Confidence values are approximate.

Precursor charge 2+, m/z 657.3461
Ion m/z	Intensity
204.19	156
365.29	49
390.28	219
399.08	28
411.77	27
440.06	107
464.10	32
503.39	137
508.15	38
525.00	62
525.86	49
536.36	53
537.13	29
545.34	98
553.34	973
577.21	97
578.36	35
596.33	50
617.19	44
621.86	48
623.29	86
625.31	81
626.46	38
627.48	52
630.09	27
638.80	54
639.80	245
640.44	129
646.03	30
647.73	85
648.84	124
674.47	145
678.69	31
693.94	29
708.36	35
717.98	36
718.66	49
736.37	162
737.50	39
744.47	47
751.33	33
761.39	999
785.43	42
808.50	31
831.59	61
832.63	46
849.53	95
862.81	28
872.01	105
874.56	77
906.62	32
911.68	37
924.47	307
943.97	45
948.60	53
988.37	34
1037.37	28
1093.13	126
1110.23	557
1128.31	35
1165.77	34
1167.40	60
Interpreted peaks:
* 204.19 = y2
* 390.28 = y3
* 440.06 = b4
* 503.39 = y4
* 536.36 = b5-NH3
* 545.34 = y10²⁺
* 553.34 = b5
* 617.19 = y5
* 623.29 = b6-NH3
* 640.44 = b6
* 674.47 = y6
* 744.47 = y7-NH3
* 761.39 = y7
* 874.56 = y8
* 906.62 = b9-H2O
* 924.47 = b9
Top hit: [Gln->pyro-Glu]-QLTNISGNLWGK
Probability: 99%
Chemical formula: C59H92N16O18 | Theoretical neutral mass: 1312.6776 Da | Mass error: +0.1 ppm | Share of listed intensity explained: 54% | Bonds covered: 8 of 11 | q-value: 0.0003 | Precursor neutral mass: 1312.678 Da

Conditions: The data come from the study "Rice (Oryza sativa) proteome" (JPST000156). Organism: Oryza sativa. The sample: material: undifferentiated cultured cells; extract: tryptic digest. The proteins were cleaved with trypsin. MS instrument: LTQ Orbitrap. The fragment scans are low resolution (about ±0.5 m/z).